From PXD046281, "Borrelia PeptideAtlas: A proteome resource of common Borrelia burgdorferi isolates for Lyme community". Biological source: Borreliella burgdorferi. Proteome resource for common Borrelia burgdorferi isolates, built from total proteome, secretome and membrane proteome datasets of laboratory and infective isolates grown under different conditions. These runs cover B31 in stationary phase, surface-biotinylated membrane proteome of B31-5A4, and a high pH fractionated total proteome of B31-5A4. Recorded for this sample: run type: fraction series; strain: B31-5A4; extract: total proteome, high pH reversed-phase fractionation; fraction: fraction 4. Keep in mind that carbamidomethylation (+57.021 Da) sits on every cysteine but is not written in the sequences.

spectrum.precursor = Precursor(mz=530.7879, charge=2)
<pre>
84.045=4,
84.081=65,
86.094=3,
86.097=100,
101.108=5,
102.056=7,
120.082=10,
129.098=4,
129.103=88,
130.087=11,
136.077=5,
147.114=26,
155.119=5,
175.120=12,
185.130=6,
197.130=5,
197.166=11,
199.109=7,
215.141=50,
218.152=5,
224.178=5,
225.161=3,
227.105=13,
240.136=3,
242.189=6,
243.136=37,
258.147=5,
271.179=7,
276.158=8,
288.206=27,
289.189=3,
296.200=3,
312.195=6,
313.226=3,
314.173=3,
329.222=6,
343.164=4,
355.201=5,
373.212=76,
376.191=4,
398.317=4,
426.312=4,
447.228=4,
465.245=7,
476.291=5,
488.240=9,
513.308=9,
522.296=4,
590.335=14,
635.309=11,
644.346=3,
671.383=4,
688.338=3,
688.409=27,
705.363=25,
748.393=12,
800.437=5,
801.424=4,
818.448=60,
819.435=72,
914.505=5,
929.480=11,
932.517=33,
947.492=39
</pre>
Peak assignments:
| m/z | ion |
|---|---|
| 84.05 | imm E-H2O |
| 84.08 | imm K-NH3 |
| 86.10 | imm L/I |
| 101.11 | imm K |
| 102.06 | imm E |
| 129.10 | y1-H2O |
| 130.09 | y1-NH3 |
| 147.11 | y1 |
| 215.14 | a2 |
| 243.14 | b2 |
| 465.25 | y7-H2O++ |
| 522.30 | parent-NH3++ |
| 800.44 | b6 |
| 801.42 | y6-NH3 |
| 818.45 | y6 |
| 914.51 | b7 |
| 929.48 | y7-H2O |
| 947.49 | y7 |
Proposed peptide: IENLKW(ox)NK
Confidence in the match: 85%
Modifications: oxidation on W6 | Theoretical neutral mass: 1059.5713 Da | Mass error: -9.5 ppm